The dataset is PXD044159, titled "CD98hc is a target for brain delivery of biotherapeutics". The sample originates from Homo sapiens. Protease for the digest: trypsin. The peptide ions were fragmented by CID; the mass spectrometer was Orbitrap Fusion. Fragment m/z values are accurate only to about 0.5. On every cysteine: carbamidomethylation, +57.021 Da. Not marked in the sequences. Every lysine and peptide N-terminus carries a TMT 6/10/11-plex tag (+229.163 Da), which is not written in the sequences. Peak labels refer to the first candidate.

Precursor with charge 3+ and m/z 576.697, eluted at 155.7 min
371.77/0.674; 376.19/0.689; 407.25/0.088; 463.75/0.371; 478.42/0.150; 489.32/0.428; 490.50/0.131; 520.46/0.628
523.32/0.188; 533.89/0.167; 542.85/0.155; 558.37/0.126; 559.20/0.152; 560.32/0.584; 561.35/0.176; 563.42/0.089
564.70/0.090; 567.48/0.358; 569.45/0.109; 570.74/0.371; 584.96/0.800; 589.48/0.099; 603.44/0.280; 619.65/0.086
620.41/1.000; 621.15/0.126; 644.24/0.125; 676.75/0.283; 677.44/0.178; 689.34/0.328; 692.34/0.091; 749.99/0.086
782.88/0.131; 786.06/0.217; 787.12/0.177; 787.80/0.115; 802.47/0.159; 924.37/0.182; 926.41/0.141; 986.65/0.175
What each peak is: 376.19 y1 +K, 489.32 y2 +L, 560.32 y3 +A, 689.34 y4 +E, 802.47 y5 +L, 986.65 y7 +AL, 371.77 b4^2, 407.25 b5^2 +A, 926.41 b6 +L, 463.75 b6^2, 520.46 b7^2 +L, 584.96 b8^2 +E, 620.41 b9^2 +A, 676.75 b10^2 +L, 570.74 precursor-H2O^3, 490.50 y2 13C, 561.35 y3 13C
Rank 1: RQLDALLEALK [99%]
PTMs: only the fixed ones; Monoisotopic mass: 1727.0711 Da; Bond coverage: 7 of 10; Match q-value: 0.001; Protein: Laminin subunit beta-2 (LAMB2, P55268); Location: 1661-1671; Organism: Homo sapiens; Residues whose order the peaks leave open: R1-D4